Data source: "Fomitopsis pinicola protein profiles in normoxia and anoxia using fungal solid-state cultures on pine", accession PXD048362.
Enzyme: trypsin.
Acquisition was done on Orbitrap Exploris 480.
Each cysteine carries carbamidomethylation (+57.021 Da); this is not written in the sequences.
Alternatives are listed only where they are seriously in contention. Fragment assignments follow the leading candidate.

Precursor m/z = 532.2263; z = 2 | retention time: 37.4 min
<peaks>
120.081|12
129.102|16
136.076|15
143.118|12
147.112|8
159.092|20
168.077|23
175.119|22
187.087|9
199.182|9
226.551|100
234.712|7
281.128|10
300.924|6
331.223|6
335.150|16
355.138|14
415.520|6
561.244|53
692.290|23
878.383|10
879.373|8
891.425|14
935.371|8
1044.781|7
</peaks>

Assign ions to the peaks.
ion	m/z
y(1)	175.119
y(2)	335.150
y(4)	561.244
y(4)²⁺	281.128
y(5)	692.290
y(7)	935.371
b(2)-H2O	168.077
b(3)-NH3	355.138
immonium W	159.092

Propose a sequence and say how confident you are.
#1 QGWMPECR [99%]

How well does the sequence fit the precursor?
The calculated m/z comes out at 532.2260, for an error of +0.5 ppm.

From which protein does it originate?
Glycoside hydrolase family 92 protein (DAEQUDRAFT_746567, A0A165N007, Daedalea quercina), residues 429 to 436 (shared; other genes: 1).

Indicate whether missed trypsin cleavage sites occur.
Missed sites: 0.

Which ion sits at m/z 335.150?
m/z 335.150 is identified as y(2), representing the last 2 residues (CR), charge 1+.